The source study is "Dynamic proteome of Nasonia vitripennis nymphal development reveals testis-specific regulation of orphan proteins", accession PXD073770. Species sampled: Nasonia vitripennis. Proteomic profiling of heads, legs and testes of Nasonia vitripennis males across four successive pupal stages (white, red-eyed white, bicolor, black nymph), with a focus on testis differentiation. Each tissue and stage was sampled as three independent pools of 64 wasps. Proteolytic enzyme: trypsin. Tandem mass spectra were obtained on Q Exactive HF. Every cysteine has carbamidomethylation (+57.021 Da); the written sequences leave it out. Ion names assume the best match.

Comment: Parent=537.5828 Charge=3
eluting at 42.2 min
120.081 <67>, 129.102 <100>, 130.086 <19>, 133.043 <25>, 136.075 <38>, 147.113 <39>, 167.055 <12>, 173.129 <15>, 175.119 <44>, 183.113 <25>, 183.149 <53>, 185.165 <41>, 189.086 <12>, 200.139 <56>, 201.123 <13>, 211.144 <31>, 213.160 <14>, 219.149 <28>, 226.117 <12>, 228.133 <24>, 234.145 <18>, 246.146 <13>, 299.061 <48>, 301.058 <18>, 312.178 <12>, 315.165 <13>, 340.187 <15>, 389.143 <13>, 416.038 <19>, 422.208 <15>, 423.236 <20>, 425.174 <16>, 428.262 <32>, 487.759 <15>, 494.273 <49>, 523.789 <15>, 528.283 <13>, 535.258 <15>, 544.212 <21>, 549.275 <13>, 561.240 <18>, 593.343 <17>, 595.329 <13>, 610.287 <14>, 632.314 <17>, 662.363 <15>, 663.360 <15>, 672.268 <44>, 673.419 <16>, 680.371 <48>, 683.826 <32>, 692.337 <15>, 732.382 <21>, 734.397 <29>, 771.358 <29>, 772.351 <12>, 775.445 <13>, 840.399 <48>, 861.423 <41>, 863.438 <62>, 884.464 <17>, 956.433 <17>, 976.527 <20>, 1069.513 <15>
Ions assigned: y1 +R at 175.119; y3 +FT at 423.236; y4 +A at 494.273; y5 +V at 593.343; y6 +S at 680.371; y7 +C at 840.399; b5 at 544.212; b6 +Q at 672.268; y6-H2O at 662.363; F immonium at 120.081; C(cam) immonium at 133.043; Y immonium at 136.075
Best hit: AHDGYQVCSVAFTR
Chance of being right: 99%
Modifications: only the fixed ones
Molecular formula: C69H103N21O22S
Theoretical neutral mass: 1609.7307 Da
Error: -2.6 ppm
Intensity explained: 27%
Backbone bonds with an ion: 8 of 13
Source protein: Cleavage stimulation factor subunit 1 (A0A7M7PVQ8)
Taxon: Nasonia vitripennis